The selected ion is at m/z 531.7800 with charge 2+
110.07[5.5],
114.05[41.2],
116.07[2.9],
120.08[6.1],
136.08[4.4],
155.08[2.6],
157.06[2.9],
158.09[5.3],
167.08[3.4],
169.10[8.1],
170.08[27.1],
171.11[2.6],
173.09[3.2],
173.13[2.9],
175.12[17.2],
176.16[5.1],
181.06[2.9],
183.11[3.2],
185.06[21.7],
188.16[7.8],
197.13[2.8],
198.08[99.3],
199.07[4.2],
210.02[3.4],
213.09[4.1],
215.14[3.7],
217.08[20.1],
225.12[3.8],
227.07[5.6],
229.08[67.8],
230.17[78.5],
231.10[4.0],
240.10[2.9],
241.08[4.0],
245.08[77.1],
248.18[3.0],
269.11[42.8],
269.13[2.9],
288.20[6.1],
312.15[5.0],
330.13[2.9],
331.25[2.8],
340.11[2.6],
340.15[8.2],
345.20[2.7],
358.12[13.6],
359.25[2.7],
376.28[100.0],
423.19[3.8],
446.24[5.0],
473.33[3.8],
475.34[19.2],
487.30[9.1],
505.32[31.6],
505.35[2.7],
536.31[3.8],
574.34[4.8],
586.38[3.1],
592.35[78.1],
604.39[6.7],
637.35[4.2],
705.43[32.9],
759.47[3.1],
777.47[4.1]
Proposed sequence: [+42.0106]-ADELSEK[+229.1629] - secure
Modifications: acetylation on the N-terminus and a TMT 6/10/11-plex tag on K7 | Elemental formula: C42[13C]4H76N9[15N]O18 | Monoisotopic mass: 1061.5444 Da | Error: +1.0 ppm | Backbone bonds with an ion: 6 of 6 | Protein's organism: Homo sapiens
Interpreted peaks: 376.28 y1, 505.32 y2, 592.35 y3, 705.43 y4, 114.05 b1, 229.08 b2, 358.12 b3, 359.25 y1-NH3, 487.30 y2-H2O, 574.34 y3-H2O, 340.11 b3-H2O, 330.13 a3, 230.17 tag ion

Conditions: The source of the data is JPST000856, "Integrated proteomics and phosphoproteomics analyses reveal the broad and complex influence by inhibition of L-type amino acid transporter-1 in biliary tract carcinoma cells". Species sampled: Homo sapiens. The sample: strain: KKU-213; material: biliary tract cancer cells; extract: whole proteome. Protease used: trypsin. The instrument was Q Exactive.